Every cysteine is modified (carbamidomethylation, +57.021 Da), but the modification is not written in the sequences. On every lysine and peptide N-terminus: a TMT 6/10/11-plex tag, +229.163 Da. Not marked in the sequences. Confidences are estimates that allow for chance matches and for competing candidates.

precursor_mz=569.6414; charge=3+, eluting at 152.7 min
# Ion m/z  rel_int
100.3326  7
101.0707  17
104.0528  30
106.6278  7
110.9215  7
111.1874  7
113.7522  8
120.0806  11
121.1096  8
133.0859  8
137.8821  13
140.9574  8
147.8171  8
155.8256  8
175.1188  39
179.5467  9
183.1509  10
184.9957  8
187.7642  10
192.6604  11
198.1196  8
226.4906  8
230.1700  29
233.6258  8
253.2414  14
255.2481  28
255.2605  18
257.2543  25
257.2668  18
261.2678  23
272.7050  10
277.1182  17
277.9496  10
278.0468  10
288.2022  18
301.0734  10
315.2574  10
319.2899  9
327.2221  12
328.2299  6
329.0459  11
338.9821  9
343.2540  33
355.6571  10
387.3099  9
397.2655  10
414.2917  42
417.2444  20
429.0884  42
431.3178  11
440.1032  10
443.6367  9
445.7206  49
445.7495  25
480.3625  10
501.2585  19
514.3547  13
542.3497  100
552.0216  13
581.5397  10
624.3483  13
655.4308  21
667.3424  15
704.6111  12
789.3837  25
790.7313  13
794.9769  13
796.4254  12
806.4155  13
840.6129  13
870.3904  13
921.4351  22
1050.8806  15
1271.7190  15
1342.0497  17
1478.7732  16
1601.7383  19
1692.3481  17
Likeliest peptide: LAQLMDQNFELR (99%)
Elemental formula: C72[13C]4H124N19[15N]O22S | Theoretical neutral mass: 1705.9024 Da | Precursor error: -0.0 ppm | Share of listed intensity explained: 35% | Backbone bonds with an ion: 9 of 11 | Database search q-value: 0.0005 | Species: Cyprinodon variegatus | Observed mass: 1705.902 Da | Stretches of unproven order: Q7-F9
Fragment assignments: y1 = 175.1188 | y2 = 288.2022 | y3 = 417.2444 | y6 = 806.4155 | y7 = 921.4351 | b1 = 343.2540 | b2 = 414.2917 | b3 = 542.3497 | b4 = 655.4308 | y6-NH3 = 789.3837 | a1 = 315.2574 | a3 = 514.3547 | imm(Q) = 101.0707 | imm(M) = 104.0528 | imm(F) = 120.0806 | tag ion = 230.1700

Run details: Organism(s): Cyprinodon variegatus. Conditions of this sample: run type: fraction series; material: liver; sex: male; TMT mix: 5 ethinyl estradiol 100 ng/L pools and 5 solvent control (DMSO) pools; time: 7 days exposure. Enzymatic digestion was performed using trypsin. What were the spectra measured on? LTQ Orbitrap Elite.